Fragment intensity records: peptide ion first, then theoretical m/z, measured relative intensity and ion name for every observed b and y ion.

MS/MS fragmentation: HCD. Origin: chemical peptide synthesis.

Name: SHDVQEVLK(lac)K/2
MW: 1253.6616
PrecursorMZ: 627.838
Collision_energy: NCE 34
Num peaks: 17
147.113 29 y1
225.098 100 b2
340.125 49 b3
347.229 57 y2
439.194 19 b4
460.313 25 y3
559.381 11 y4
567.252 9 b5
584.322 15 y9++
688.424 8 y5
696.295 18 b6
795.363 42 b7
816.483 16 y6
908.447 20 b8
915.551 17 y7
1030.578 56 y8
1108.563 8 b9

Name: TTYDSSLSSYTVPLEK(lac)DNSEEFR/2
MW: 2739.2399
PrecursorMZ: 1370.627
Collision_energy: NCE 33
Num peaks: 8
175.119 12 y1
322.187 10 y2
781.348 15 y6
896.374 14 y7
1096.491 9 y8
1435.670 100 y11
1534.738 11 y12
1635.786 17 y13

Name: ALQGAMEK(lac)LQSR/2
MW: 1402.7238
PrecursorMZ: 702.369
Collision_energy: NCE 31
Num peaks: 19
175.119 100 y1
185.128 39 b2
262.151 37 y2
313.187 25 b3
370.208 30 b4
390.210 29 y3
441.246 13 b5
451.226 3 b8++
482.250 7 y7++
503.294 61 y4
546.279 2 y9++
610.309 3 y10++
666.851 1 y11++
832.452 42 y6
963.493 72 y7
1034.530 21 y8
1091.551 96 y9
1219.610 23 y10
1229.620 3 b11

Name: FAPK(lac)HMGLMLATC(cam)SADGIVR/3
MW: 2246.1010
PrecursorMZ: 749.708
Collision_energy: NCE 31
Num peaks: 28
175.119 75 y1
219.113 30 b2
274.187 26 y2
387.271 6 y3
421.205 5 b7++
444.293 75 y4
477.747 38 b8++
543.267 11 b9++
559.320 50 y5
599.809 2 b10++
630.357 67 y6
635.328 20 b11++
703.860 1 y13++
717.389 100 y7
784.381 7 b6
841.403 3 b7
844.901 8 b15++
877.420 3 y8
954.487 28 b8
978.467 8 y9
1015.005 2 y18++
1037.002 19 b19++
1085.527 66 b9
1198.611 9 b10
1269.648 9 b11
1370.696 5 b12
1406.713 4 y13
1463.734 2 y14

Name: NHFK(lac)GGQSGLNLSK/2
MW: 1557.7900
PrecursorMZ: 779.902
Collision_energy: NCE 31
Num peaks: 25
147.113 27 y1
234.145 29 y2
252.109 100 b2
347.229 9 y3
399.178 44 b3
461.272 14 y4
574.356 1 y5
599.294 15 b4
631.377 6 y6
656.315 2 b5
663.333 15 b12++
713.337 10 b6
718.409 10 y7
722.881 10 y13++
841.395 1 b7
846.468 2 y8
903.489 5 y9
960.511 31 y10
985.449 3 b9
1098.533 12 b10
1160.627 29 y11
1212.576 3 b11
1307.695 25 y12
1325.660 1 b12
1412.692 5 b13